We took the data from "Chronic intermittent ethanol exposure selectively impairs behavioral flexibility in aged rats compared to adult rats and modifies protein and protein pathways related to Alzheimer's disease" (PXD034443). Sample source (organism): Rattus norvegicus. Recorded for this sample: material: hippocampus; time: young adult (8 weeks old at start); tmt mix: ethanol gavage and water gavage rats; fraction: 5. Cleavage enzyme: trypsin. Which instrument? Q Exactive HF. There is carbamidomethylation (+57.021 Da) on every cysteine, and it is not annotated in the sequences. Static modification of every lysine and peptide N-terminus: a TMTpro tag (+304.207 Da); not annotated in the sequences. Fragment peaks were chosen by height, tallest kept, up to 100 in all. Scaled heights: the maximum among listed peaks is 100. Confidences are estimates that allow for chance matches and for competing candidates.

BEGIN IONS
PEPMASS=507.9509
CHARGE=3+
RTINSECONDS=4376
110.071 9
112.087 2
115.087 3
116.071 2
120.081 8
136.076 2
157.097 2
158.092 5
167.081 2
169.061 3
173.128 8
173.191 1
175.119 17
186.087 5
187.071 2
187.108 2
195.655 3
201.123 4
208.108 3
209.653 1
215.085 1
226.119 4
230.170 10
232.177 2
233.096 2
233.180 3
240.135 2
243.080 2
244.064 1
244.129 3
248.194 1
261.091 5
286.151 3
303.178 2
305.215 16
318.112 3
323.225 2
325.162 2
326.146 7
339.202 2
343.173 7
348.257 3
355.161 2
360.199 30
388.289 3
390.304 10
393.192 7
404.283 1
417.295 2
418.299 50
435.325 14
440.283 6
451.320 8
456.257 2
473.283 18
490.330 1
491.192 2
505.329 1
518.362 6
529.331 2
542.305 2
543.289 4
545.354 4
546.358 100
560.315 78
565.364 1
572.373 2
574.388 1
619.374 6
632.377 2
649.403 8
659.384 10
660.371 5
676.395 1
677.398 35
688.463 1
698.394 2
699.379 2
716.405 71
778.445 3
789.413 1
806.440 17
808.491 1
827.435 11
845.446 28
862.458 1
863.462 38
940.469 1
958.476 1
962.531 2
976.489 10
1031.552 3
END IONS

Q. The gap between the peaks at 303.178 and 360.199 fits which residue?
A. The gap is 57.021, which matches glycine (G), residue mass 57.021.

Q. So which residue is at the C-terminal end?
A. Arginine, i.e. R.

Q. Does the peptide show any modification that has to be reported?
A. No.

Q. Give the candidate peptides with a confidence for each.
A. LQMEGVSLGQR
Confidence in the match: 0.99
Close rivals: n/a

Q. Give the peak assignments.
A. 112.087 immonium R-NH3, 157.097 internal-GV, 158.092 y1-NH3, 169.061 internal-EG-H2O, 173.128 internal-SL-CO, 175.119 y1, 186.087 internal-GQ, 187.071 internal-EG, 187.108 internal-VS, 201.123 internal-SL, 226.119 internal-GVS-H2O, 233.096 internal-ME-CO, 243.080 internal-ME-H2O, 244.129 internal-GVS, 261.091 internal-ME, 286.151 y2-NH3, 303.178 y2, 305.215 intact tag, 318.112 internal-MEG, 343.173 y3-NH3, 360.199 y3, 390.304 a1, 418.299 b1, 456.257 y4-NH3, 473.283 y4, 518.362 a2, 529.331 b2-NH3, 542.305 y5-H2O, 543.289 y5-NH3, 546.358 b2, 560.315 y5, 649.403 a3, 659.384 y6, 660.371 b3-NH3, 677.398 b3, 698.394 y7-H2O, 699.379 y7-NH3, 716.405 y7, 778.445 a4, 789.413 b4-NH3, 806.440 b4, 827.435 y8-H2O, 845.446 y8, 863.462 b5, 958.476 y9-H2O, 962.531 b6, 976.489 y9, 1031.552 b7-H2O